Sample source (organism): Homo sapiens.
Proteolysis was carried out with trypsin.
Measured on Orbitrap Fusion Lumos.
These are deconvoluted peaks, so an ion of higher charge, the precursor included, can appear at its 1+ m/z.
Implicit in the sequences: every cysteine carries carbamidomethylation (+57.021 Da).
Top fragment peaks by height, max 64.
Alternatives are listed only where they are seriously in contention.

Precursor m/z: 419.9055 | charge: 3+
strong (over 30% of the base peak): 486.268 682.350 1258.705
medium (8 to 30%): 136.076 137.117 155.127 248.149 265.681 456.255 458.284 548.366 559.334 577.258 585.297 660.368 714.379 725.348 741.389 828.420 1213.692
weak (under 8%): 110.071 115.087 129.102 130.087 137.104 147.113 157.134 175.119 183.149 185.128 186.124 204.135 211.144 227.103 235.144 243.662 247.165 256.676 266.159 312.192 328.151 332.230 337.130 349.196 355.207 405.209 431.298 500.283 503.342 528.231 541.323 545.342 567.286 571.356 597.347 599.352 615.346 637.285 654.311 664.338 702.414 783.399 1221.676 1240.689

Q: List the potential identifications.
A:
1. QK[+8.0142]PITPETAEK[+8.0142] (99%)

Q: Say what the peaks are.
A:
  155.13 y1
  355.21 y3
  456.26 y4
  585.30 y5
  682.35 y6
  783.40 y7
  137.12 y1-H2O
  266.16 y2-H2O
  567.29 y5-H2O
  664.34 y6-H2O
  247.17 b2-H2O
  248.15 b2-NH3
  458.28 b4-NH3
  559.33 b5-NH3
  312.19 internal PIT
  328.15 internal TPE
  528.23 internal PETAE

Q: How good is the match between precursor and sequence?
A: The calculated m/z is 419.9055, so the error is 0.0 ppm.

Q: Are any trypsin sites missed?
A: None were missed.

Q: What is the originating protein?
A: Cell division control protein 42 homolog (CDC42, P60953), residues 134 to 144.

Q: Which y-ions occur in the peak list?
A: y1, y3, y4, y5, y6 and y7.